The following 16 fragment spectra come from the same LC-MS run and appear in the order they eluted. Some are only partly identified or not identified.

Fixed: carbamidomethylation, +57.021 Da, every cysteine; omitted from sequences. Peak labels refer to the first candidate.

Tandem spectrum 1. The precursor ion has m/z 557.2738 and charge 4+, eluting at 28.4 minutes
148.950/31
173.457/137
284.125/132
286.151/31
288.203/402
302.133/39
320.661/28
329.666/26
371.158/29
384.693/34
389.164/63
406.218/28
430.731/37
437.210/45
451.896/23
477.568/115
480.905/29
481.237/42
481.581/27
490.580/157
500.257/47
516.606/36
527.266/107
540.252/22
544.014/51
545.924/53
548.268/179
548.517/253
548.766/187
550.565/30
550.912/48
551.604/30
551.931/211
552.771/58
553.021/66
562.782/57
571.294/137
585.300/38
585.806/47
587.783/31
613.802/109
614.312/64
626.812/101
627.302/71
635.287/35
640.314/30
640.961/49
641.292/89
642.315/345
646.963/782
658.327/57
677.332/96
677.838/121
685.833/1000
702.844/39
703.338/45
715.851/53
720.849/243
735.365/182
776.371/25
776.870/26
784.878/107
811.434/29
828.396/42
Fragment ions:
  288.203 y(2) +IR
  527.266 y(8)²⁺
  562.782 y(9)²⁺ +A
  626.812 y(10)²⁺ +Q
  677.332 y(11)²⁺ +T
  451.896 y(11)³⁺
  720.849 y(12)²⁺ +S
  480.905 y(12)³⁺
  784.878 y(13)²⁺ +Q
  828.396 y(14)²⁺ +S
  500.257 b(4)
  571.294 b(5) +A
  286.151 b(5)²⁺
  658.327 b(6) +S
  329.666 b(6)²⁺
  437.210 b(8)²⁺ +QS
  646.963 b(17)³⁺
  776.371 y(13)-NH3²⁺
  640.314 b(6)-H2O
  641.292 b(6)-NH3
  320.661 b(6)-H2O²⁺
  384.693 b(7)-H2O²⁺
  552.771 prec-H2O⁴⁺
  553.021 prec-NH3⁴⁺
  481.237 y(12)³⁺ isotope
  677.838 y(11)²⁺ isotope
  776.870 y(13)-NH3²⁺ isotope
Likeliest peptide: (carb)-ARTQASQSTQAHENNRDIR
Est. probability: 0.80
Next best: something unlisted (0.20)

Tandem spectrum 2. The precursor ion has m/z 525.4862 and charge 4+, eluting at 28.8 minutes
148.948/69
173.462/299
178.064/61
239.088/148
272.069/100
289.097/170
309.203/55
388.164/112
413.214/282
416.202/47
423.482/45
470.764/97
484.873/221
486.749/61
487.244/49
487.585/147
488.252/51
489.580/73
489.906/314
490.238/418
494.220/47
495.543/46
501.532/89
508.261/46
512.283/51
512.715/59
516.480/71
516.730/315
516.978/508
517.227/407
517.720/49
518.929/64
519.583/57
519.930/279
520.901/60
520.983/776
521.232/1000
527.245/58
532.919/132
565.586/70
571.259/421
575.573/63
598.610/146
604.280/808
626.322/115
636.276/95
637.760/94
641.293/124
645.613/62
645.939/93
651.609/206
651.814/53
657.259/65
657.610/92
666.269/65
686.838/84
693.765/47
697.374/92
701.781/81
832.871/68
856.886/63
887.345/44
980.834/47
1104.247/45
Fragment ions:
  512.283 y(4)
  626.322 y(5) +N
  697.374 y(6) +A
  413.214 y(8)²⁺ +GA
  489.906 y(13)³⁺
  532.919 y(14)³⁺ +E
  571.259 y(15)³⁺ +D
  604.280 y(16)³⁺ +V
  289.097 b(2) +CQ
  388.164 b(3) +V
  637.760 b(10)²⁺
  666.269 b(11)²⁺ +G
  701.781 b(12)²⁺ +A
  575.573 b(15)³⁺ +ANH
  651.609 b(17)³⁺ +VE
  272.069 b(2)-NH3
  657.259 b(11)-H2O²⁺
  520.983 prec-H2O⁴⁺
  521.232 prec-NH3⁴⁺
  490.238 y(13)³⁺ isotope
Likeliest peptide: CQVDENERQN(deam)GAANHVEK
Est. probability: 0.80
Next best: CQVDEN(deam)ERQNGAANHVEK (0.15)
Protein: Sodium/potassium/calcium exchanger 2 (Slc24a2, Q8BUN9); Protein's organism: Mus musculus

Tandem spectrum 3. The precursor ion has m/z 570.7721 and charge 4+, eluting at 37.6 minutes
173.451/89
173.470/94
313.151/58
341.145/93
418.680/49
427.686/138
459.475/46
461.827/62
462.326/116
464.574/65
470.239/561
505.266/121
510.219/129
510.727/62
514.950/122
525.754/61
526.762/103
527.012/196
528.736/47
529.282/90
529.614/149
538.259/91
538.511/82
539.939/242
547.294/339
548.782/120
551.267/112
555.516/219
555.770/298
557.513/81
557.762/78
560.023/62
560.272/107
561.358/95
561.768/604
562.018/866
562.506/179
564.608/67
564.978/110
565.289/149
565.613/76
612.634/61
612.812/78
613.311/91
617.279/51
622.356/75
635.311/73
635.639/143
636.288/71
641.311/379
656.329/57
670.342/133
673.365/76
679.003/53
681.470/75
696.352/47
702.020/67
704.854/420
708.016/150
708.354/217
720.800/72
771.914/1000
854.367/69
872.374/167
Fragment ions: no assignments
Likeliest peptide: unassigned

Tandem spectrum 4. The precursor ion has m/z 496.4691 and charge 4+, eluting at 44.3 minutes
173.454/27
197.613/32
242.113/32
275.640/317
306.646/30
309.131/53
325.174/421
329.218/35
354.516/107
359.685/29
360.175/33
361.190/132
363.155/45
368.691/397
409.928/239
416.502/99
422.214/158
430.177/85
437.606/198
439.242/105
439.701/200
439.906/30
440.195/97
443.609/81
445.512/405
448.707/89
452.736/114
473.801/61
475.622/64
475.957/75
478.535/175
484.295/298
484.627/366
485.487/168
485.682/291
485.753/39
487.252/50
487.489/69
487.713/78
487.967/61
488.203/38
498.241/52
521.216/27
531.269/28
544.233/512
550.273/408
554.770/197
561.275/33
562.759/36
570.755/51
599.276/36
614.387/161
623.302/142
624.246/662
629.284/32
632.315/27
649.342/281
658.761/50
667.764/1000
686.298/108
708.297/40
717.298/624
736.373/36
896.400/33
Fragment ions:
  306.646 y(5)²⁺
  430.177 y(7)²⁺ +CS
  544.233 y(9)²⁺ +VE
  363.155 y(9)³⁺
  624.246 y(10)²⁺ +C
  416.502 y(10)³⁺
  667.764 y(11)²⁺ +S
  445.512 y(11)³⁺
  717.298 y(12)²⁺ +V
  478.535 y(12)³⁺
  521.216 y(13)³⁺ +Q
  309.131 b(3) +HGN
  422.214 b(4) +I
  550.273 b(5) +Q
  275.640 b(5)²⁺
  649.342 b(6) +V
  325.174 b(6)²⁺
  736.373 b(7) +S
  368.691 b(7)²⁺
  896.400 b(8) +C
  448.707 b(8)²⁺
  498.241 b(9)²⁺ +V
  562.759 b(10)²⁺ +E
  686.298 b(12)²⁺ +CS
  658.761 y(11)-H2O²⁺
  708.297 y(12)-H2O²⁺
  632.315 b(6)-NH3
  359.685 b(7)-H2O²⁺
  360.175 b(7)-NH3²⁺
  439.701 b(8)-H2O²⁺
  440.195 b(8)-NH3²⁺
Likeliest peptide: HGNIQVSCVECSN(deam)QHGR
Est. probability: 0.50
Next best: HGNIQVSCVECSNQ(deam)HGR (0.40)
Protein: DmX-like protein 2 (Dmxl2, Q8BPN8); Protein's organism: Mus musculus

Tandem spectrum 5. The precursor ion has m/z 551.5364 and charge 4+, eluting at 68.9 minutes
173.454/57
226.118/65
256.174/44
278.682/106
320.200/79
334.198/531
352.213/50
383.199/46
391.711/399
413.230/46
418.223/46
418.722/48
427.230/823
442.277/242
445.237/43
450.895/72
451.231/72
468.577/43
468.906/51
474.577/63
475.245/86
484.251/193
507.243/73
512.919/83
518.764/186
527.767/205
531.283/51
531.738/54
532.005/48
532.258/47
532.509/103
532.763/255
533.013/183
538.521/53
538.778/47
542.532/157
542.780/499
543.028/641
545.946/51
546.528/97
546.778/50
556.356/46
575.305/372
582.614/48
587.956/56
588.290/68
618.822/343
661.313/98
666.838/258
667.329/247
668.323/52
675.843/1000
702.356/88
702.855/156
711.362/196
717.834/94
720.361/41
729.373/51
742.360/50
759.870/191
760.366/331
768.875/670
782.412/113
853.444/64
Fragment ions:
  352.213 y(6)²⁺
  518.764 y(9)²⁺ +M(ox)AN(deam)
  575.305 y(10)²⁺ +L
  618.822 y(11)²⁺ +S
  675.843 y(12)²⁺ +N
  450.895 y(12)³⁺
  711.362 y(13)²⁺ +A
  474.577 y(13)³⁺
  768.875 y(14)²⁺ +D
  512.919 y(14)³⁺
  587.956 y(16)³⁺ +PQ
  256.174 b(2) +VR
  442.277 b(4) +VS
  334.198 b(6)²⁺ +PQ
  782.412 b(7) +D
  391.711 b(7)²⁺
  853.444 b(8) +A
  427.230 b(8)²⁺
  484.251 b(9)²⁺ +N
  527.767 b(10)²⁺ +S
  666.838 y(12)-H2O²⁺
  667.329 y(12)-NH3²⁺
  702.356 y(13)-H2O²⁺
  702.855 y(13)-NH3²⁺
  759.870 y(14)-H2O²⁺
  760.366 y(14)-NH3²⁺
  383.199 b(7)-NH3²⁺
  418.223 b(8)-H2O²⁺
  475.245 b(9)-H2O²⁺
  226.118 int(PQ)
  418.722 b(8)-H2O²⁺ isotope
  451.231 y(12)³⁺ isotope
  588.290 y(16)³⁺ isotope
Likeliest peptide: VRVSPQDANSLM(ox)AN(deam)GTLTRR
Est. probability: 0.85
Next best: something unlisted (0.15)
Modified residues: oxidation on M12 and deamidation on N14; Calculated monoisotopic mass: 2202.1175 Da; Backbone bonds with an ion: 9 of 19; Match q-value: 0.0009

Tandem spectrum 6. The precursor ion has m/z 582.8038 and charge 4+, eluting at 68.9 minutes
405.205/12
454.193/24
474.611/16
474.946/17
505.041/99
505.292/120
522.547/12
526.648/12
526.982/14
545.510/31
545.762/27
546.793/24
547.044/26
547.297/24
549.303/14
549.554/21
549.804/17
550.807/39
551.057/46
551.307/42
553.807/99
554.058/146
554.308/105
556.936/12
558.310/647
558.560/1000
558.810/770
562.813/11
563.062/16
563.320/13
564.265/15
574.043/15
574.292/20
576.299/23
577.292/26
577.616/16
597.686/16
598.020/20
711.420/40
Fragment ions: no assignments
Likeliest peptide: no confident match

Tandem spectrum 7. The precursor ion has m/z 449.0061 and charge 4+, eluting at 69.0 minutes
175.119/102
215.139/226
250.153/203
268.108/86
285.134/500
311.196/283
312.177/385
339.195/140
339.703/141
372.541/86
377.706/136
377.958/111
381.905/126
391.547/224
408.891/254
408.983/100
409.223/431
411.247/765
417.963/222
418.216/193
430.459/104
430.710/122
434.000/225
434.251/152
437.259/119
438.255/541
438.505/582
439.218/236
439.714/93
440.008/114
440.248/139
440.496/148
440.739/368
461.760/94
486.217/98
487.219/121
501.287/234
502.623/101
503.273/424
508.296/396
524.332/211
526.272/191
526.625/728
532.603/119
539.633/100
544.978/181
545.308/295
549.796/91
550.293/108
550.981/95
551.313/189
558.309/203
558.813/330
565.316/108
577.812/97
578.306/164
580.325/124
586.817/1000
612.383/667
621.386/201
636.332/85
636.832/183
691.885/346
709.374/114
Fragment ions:
  175.119 y(1) +R
  312.177 y(2) +H
  411.247 y(3) +V
  524.332 y(4) +I
  621.386 y(5) +P
  311.196 y(5)²⁺
  339.703 y(6)²⁺ +G
  558.813 y(10)²⁺
  508.296 y(13)³⁺ +HRL
  550.981 y(14)³⁺ +Q
  339.195 b(5)²⁺
  437.259 b(7)²⁺ +PV
  501.287 b(8)²⁺ +Q
  558.309 b(9)²⁺ +N
  372.541 b(9)³⁺
  586.817 b(10)²⁺ +G
  391.547 b(10)³⁺
  691.885 b(12)²⁺ +PI
  549.796 b(9)-NH3²⁺
  577.812 b(10)-H2O²⁺
  578.306 b(10)-NH3²⁺
  550.293 b(9)-NH3²⁺ isotope
Likeliest peptide: (carb)-VQHRLPVQNGPIVHR
Est. probability: 0.60
Next best: something unlisted (0.40)

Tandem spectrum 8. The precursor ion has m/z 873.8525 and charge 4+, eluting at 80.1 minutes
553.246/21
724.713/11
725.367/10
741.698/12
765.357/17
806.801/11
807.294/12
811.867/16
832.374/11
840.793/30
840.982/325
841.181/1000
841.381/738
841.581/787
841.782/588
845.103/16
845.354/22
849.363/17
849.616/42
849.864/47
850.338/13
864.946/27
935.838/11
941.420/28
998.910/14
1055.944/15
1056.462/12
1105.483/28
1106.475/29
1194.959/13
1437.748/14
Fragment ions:
  1105.483 y(9)
  553.246 y(9)²⁺
  811.867 y(14)²⁺
  806.801 b(13)²⁺
  935.838 b(15)²⁺ +EE
  849.363 prec-H3PO4⁴⁺
  849.616 prec-H3PO4⁴⁺ isotope
  849.864 prec-H3PO4⁴⁺ 2nd isotope
Likeliest peptide: YRHLGS(ph)EDDETNDEESSTEIPQFSSCSHR
Est. probability: 0.25
Next best: YRHLGSEDDET(ph)NDEESSTEIPQFSSCSHR (0.20); Y(ph)RHLGSEDDETNDEESSTEIPQFSSCSHR (0.15); something unlisted (0.40)

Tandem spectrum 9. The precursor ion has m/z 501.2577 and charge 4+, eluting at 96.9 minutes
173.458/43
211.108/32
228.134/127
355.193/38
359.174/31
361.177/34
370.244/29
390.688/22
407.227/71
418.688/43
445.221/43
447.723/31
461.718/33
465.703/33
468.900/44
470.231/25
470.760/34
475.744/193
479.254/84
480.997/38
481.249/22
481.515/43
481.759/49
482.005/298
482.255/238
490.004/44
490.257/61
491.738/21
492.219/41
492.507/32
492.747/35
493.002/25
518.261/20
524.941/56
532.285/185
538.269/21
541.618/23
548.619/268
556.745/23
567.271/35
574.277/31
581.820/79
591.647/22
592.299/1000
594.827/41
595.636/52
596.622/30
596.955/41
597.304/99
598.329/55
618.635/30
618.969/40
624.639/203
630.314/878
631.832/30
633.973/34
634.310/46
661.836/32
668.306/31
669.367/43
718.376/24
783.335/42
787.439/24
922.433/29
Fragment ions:
  598.329 y(6)
  669.367 y(7) +A
  475.744 y(10)²⁺ +GSH
  532.285 y(11)²⁺ +I
  355.193 y(11)³⁺
  581.820 y(12)²⁺ +V
  661.836 y(13)²⁺ +C
  718.376 y(14)²⁺ +L
  479.254 y(14)³⁺
  524.941 y(15)³⁺ +H
  548.619 y(16)³⁺ +A
  592.299 y(17)³⁺ +M
  630.314 y(18)³⁺ +N
  228.134 b(2) +IN
  359.174 b(3) +M
  567.271 b(5) +AH
  470.231 b(8)²⁺ +LCV
  445.221 b(12)³⁺
  468.900 b(13)³⁺ +A
  211.108 b(2)-NH3
  922.433 b(8)-NH3
  461.718 b(8)-NH3²⁺
  518.261 b(9)-NH3²⁺
Likeliest peptide: INMAHLCVIGSHAVN(-nh3)GVAR
Est. probability: 0.70
Next best: something unlisted (0.30)

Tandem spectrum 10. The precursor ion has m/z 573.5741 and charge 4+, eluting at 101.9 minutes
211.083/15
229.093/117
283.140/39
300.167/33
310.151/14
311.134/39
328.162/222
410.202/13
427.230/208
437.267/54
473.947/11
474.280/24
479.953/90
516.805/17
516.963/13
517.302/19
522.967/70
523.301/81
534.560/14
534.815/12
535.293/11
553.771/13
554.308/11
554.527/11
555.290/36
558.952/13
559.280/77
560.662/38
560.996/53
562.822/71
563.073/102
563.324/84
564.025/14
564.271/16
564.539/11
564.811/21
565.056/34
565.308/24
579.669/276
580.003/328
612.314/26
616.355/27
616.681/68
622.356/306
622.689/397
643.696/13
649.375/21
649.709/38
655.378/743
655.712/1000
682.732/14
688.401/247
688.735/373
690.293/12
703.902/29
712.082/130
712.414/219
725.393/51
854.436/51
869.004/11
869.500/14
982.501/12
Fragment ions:
  437.267 y(12)³⁺
  479.953 y(13)³⁺ +Q
  522.967 y(14)³⁺ +E
  560.662 y(15)³⁺ +L
  869.004 y(16)²⁺ +G
  579.669 y(16)³⁺
  622.356 y(17)³⁺ +Q
  655.378 y(18)³⁺ +V
  688.401 y(19)³⁺ +V
  712.082 y(20)³⁺ +A
  229.093 b(2) +(carb)-NA
  328.162 b(3) +V
  427.230 b(4) +V
  555.290 b(5) +Q
  612.314 b(6) +G
  725.393 b(7) +L
  854.436 b(8) +E
  982.501 b(9) +Q
  211.083 b(2)-H2O
  310.151 b(3)-H2O
  311.134 b(3)-NH3
  410.202 b(4)-NH3
  300.167 a(3)
  523.301 y(14)³⁺ isotope
  560.996 y(15)³⁺ isotope
  580.003 y(16)³⁺ isotope
  622.689 y(17)³⁺ isotope
  655.712 y(18)³⁺ isotope
  688.735 y(19)³⁺ isotope
  712.414 y(20)³⁺ isotope
  869.500 y(16)²⁺ isotope
Likeliest peptide: (carb)-NAVVQGLEQPHGLVVHPLRGK
Est. probability: 0.30
Next best: something unlisted (0.70)

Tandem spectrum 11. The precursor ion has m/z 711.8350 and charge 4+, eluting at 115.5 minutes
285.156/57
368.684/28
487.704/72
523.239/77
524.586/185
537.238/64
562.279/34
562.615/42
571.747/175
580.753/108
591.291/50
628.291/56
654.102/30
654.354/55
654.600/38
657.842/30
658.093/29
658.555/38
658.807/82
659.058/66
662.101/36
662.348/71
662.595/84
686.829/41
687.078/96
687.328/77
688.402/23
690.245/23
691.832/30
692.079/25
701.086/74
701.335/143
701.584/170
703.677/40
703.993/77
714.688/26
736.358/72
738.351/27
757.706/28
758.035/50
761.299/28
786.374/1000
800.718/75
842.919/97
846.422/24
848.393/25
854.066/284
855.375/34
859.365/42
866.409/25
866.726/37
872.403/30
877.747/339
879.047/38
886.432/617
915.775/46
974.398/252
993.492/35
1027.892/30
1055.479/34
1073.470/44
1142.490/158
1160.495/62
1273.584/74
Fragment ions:
  736.358 y(5)
  368.684 y(5)²⁺
  993.492 y(7) +KE
  786.374 y(12)²⁺
  524.586 y(12)³⁺
  842.919 y(13)²⁺ +L
  562.279 y(13)³⁺
  886.432 y(14)²⁺ +S
  591.291 y(14)³⁺
  714.688 y(17)³⁺ +RDV
  757.706 y(18)³⁺ +E
  800.718 y(19)³⁺ +E
  854.066 y(20)³⁺ +C
  877.747 y(21)³⁺ +A
  658.555 y(21)⁴⁺
  686.829 y(22)⁴⁺ +L
  285.156 b(3) +(carb)-GLA
  859.365 b(7)
  974.398 b(8) +D
  487.704 b(8)²⁺
  1073.470 b(9) +V
  537.238 b(9)²⁺
  1160.495 b(10) +S
  580.753 b(10)²⁺
  1273.584 b(11) +L
  1142.490 b(10)-H2O
  571.747 b(10)-H2O²⁺
  628.291 b(11)-H2O²⁺
  562.615 y(13)³⁺ isotope
  658.807 y(21)⁴⁺ isotope
  659.058 y(21)⁴⁺ 2nd isotope
  687.078 y(22)⁴⁺ isotope
  687.328 y(22)⁴⁺ 2nd isotope
  758.035 y(18)³⁺ isotope
Likeliest peptide: (carb)-GLACEERDVSLPQSEHKEPWFMR
Est. probability: 0.60
Next best: something unlisted (0.40)

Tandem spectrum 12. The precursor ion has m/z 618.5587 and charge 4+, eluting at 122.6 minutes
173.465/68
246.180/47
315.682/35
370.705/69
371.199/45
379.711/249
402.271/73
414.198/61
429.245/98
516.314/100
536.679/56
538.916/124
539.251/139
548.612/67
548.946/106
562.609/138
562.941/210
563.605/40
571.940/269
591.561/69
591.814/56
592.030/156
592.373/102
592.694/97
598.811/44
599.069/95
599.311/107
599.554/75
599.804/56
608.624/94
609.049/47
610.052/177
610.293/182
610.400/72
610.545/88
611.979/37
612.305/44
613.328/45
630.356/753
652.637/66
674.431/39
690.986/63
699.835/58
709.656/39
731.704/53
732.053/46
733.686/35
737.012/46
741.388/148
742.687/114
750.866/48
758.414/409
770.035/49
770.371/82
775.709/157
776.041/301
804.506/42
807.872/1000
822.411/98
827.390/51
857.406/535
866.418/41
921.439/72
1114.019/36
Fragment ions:
  246.180 y(2) +VK
  402.271 y(4) +GV
  516.314 y(5) +N
  630.356 y(6) +N
  315.682 y(6)²⁺
  758.414 y(7) +Q
  379.711 y(7)²⁺
  429.245 y(8)²⁺ +V
  699.835 b(11)²⁺
  807.872 b(13)²⁺ +TD
  538.916 b(13)³⁺
  857.406 b(14)²⁺ +V
  571.940 b(14)³⁺
  921.439 b(15)²⁺ +Q
  652.637 b(16)³⁺ +N
  709.656 b(18)³⁺ +NG
  742.687 b(19)³⁺ +V
  775.709 b(20)³⁺ +V
  613.328 y(6)-NH3
  741.388 y(7)-NH3
  371.199 y(7)-NH3²⁺
  539.251 b(13)³⁺ isotope
  776.041 b(20)³⁺ isotope
Likeliest peptide: TCLHENLFHFVTDVQNNGVVK
Est. probability: 0.90
Modified residues: only the fixed ones; Calculated monoisotopic mass: 2470.2063 Da; Backbone bonds with an ion: 9 of 20; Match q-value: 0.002; Protein: Protein unc-13 homolog A (Unc13a, Q4KUS2); Protein's organism: Mus musculus

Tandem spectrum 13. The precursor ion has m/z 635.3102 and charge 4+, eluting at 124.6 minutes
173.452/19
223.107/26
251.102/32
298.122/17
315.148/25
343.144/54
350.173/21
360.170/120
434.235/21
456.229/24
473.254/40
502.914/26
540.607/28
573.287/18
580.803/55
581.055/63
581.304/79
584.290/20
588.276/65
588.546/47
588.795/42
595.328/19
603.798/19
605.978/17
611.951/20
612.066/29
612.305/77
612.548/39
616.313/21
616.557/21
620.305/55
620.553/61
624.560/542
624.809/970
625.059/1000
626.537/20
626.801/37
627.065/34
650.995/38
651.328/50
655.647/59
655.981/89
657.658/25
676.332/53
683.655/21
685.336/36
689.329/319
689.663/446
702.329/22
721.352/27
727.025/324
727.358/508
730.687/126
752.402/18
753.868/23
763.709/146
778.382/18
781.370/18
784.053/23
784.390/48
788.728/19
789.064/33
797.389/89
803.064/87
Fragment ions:
  434.235 y(4)
  581.304 y(5) +F
  685.336 y(11)²⁺
  753.868 y(12)²⁺ +H
  502.914 y(12)³⁺
  540.607 y(13)³⁺ +L
  655.647 y(16)³⁺ +SEE
  689.329 y(17)³⁺ +T
  727.025 y(18)³⁺ +I
  788.728 y(20)³⁺ +GK
  360.170 b(3) +(carb)-MGK
  473.254 b(4) +I
  702.329 b(17)³⁺
  676.332 y(11)-H2O²⁺
  343.144 b(3)-NH3
  456.229 b(4)-NH3
  781.370 b(13)-NH3²⁺
  655.981 y(16)³⁺ isotope
  689.663 y(17)³⁺ isotope
  727.358 y(18)³⁺ isotope
  789.064 y(20)³⁺ isotope
Likeliest peptide: (carb)-MGKITSEELHYFVQNHFTSAR
Est. probability: 0.45
Next best: MGK(carb)ITSEELHYFVQNHFTSAR (0.40); something unlisted (0.15)
Protein: Cytochrome b-c1 complex subunit 2, mitochondrial (Uqcrc2, Q9DB77); Protein's organism: Mus musculus

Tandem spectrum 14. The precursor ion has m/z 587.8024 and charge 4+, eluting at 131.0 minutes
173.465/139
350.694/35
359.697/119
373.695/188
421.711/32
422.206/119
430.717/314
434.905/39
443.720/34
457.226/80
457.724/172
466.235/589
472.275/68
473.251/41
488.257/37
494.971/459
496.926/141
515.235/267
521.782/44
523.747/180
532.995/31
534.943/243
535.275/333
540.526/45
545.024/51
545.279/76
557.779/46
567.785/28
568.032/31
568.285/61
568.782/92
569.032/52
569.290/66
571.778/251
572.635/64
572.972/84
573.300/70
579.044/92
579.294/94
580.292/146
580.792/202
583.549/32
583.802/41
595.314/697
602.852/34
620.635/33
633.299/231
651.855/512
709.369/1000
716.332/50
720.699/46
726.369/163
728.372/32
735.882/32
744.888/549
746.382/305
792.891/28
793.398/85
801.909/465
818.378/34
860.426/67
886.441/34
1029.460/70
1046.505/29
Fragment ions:
  472.275 y(4)
  350.694 y(6)²⁺ +LD
  886.441 y(8) +GT(fo)
  521.782 y(9)²⁺ +R
  595.314 y(10)²⁺ +F
  651.855 y(11)²⁺ +L
  434.905 y(11)³⁺
  709.369 y(12)²⁺ +D
  473.251 y(12)³⁺
  744.888 y(13)²⁺ +A
  496.926 y(13)³⁺
  801.909 y(14)²⁺ +N
  534.943 y(14)³⁺
  572.635 y(15)³⁺ +L
  633.299 b(5)
  746.382 b(6) +L
  373.695 b(6)²⁺
  860.426 b(7) +N
  430.717 b(7)²⁺
  466.235 b(8)²⁺ +A
  523.747 b(9)²⁺ +D
  580.292 b(10)²⁺ +L
  488.257 b(12)³⁺ +FR
  569.290 y(5)-H2O
  735.882 y(13)-H2O²⁺
  793.398 y(14)-NH3²⁺
  728.372 b(6)-H2O
  421.711 b(7)-H2O²⁺
  422.206 b(7)-NH3²⁺
  457.226 b(8)-H2O²⁺
  457.724 b(8)-NH3²⁺
  1029.460 b(9)-NH3
  515.235 b(9)-NH3²⁺
  571.778 b(10)-NH3²⁺
  583.549 prec-NH3⁴⁺
  535.275 y(14)³⁺ isotope
  572.972 y(15)³⁺ isotope
  580.792 b(10)²⁺ isotope
  583.802 prec-NH3⁴⁺ isotope
Likeliest peptide: ARFEELNADLFRGT(fo)LDPVEK
Est. probability: 0.85
Next best: something unlisted (0.15)
Modified residues: formylation on T14; Calculated monoisotopic mass: 2347.1808 Da; Backbone bonds with an ion: 10 of 19; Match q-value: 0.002; Protein: Heat shock cognate 71 kDa protein (Hspa8, P63017); Protein's organism: Mus musculus

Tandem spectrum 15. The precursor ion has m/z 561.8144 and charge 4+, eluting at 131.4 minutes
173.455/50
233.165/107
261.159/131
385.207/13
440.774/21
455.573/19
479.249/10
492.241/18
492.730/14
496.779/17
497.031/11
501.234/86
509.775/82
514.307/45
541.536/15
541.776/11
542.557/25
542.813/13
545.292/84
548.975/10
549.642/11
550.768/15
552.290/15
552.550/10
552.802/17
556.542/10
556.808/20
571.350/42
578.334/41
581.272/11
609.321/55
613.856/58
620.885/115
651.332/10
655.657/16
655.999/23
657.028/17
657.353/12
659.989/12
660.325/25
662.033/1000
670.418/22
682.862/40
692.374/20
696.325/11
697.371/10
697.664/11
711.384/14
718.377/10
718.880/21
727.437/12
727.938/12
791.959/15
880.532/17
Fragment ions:
  509.775 y(9)²⁺
  545.292 y(10)²⁺ +A
  609.321 y(11)²⁺ +Q
  682.862 y(12)²⁺ +F
  455.573 y(12)³⁺
  718.377 y(13)²⁺ +A
  479.249 y(13)³⁺
  662.033 y(18)³⁺
  496.779 y(18)⁴⁺
  261.159 b(2) +LF
  514.307 b(4) +PR
  880.532 b(8)
  440.774 b(8)²⁺
  578.334 b(10)²⁺ +FQ
  613.856 b(11)²⁺ +A
  233.165 a(2)
  497.031 y(18)⁴⁺ isotope
Likeliest peptide: LFPRPVVAFQAGS(fo)FLASRPR
Est. probability: 0.20
Next best: LFPRPVVAFQAGSFLAS(fo)RPR (0.20); something unlisted (0.60)

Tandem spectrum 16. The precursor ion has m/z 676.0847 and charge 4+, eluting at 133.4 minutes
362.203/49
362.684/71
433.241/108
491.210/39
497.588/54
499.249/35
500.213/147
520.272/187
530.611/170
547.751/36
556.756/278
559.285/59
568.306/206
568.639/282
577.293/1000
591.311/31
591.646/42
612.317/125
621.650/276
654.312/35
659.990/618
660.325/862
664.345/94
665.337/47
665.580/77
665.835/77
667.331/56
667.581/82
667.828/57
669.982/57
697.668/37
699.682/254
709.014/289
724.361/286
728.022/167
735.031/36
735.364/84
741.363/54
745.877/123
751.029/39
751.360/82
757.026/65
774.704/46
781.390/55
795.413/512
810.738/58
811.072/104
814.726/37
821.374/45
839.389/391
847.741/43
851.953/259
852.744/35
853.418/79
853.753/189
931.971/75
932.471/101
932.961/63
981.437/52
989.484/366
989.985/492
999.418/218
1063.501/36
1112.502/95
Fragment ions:
  362.203 y(3) +TNK
  433.241 y(4) +A
  520.272 y(5) +S
  577.293 y(6) +G
  724.361 y(7) +F
  362.684 y(7)²⁺
  839.389 y(8) +D
  999.418 y(9) +C
  500.213 y(9)²⁺
  1112.502 y(10) +L
  556.756 y(10)²⁺
  735.031 y(19)³⁺
  810.738 y(21)³⁺ +NI
  853.753 y(22)³⁺ +E
  499.249 b(4)
  664.345 b(11)²⁺
  745.877 b(12)²⁺ +Y
  497.588 b(12)³⁺
  795.413 b(13)²⁺ +V
  530.611 b(13)³⁺
  851.953 b(14)²⁺ +L
  568.306 b(14)³⁺
  931.971 b(15)²⁺ +C
  621.650 b(15)³⁺
  989.484 b(16)²⁺ +D
  659.990 b(16)³⁺
  709.014 b(17)³⁺ +F
  728.022 b(18)³⁺ +G
  757.026 b(19)³⁺ +S
  559.285 y(6)-H2O
  821.374 y(8)-H2O
  491.210 y(9)-H2O²⁺
  547.751 y(10)-H2O²⁺
  568.639 b(14)³⁺ isotope
  660.325 b(16)³⁺ isotope
  735.364 y(19)³⁺ isotope
  811.072 y(21)³⁺ isotope
  932.471 b(15)²⁺ isotope
  989.985 b(16)²⁺ isotope
Likeliest peptide: (carb)-VENILLHDRGHYVLCDFGSATNK
Est. probability: 0.40
Next best: something unlisted (0.60)

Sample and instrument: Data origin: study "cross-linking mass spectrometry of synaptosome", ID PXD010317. Derived from Mus musculus. Synaptosomes/microsomes isolated by sucrose-gradient centrifugation, cross-linked with 1 mM DSSO, reduced, alkylated, Lys-C/trypsin digested, SCX fractionated; C18 reversed-phase LC on Orbitrap with CID-MS2-MS3-ETD-MS2 acquisition. Experimental condition: run type: fraction series; strain: C57BL/6; material: hippocampus; extract: synaptosome fraction; treatment: DSSO cross-linking; fraction: SCX fraction 19. Proteins were cut into peptides with trypsin. The instrument was LTQ Orbitrap Elite, and the fragmentation method was CID.